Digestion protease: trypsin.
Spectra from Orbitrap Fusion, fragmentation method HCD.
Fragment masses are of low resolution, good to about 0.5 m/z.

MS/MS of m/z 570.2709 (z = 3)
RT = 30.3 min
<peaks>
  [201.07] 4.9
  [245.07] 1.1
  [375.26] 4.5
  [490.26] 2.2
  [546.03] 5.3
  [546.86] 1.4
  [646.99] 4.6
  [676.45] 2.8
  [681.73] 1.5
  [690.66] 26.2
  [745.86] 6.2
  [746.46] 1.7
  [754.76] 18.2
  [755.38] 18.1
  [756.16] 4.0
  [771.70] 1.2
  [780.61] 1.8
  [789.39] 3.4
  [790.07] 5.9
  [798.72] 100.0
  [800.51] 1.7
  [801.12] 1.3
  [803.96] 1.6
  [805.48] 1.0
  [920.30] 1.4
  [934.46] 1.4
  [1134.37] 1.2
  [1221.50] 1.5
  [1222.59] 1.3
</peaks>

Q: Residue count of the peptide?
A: Number of residues: 15.

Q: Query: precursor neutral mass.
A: Mass (neutral) 1707.791 Da, computed as (m/z − 1.00728) × 3.

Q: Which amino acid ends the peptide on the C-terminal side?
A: Arginine [R].

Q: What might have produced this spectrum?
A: ISESSDREESVDISR
Confidence in the match: 99%
Runners-up: nothing close

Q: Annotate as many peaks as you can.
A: y3 = 375.26, y4 = 490.26, y6 = 676.45, y7 = 805.48, y8 = 934.46, y9²⁺ = 546.03, y11²⁺ = 646.99, y12²⁺ = 690.66, y13²⁺ = 754.76, y14²⁺ = 798.72, b2 = 201.07, y13-H2O²⁺ = 745.86, y14-H2O²⁺ = 789.39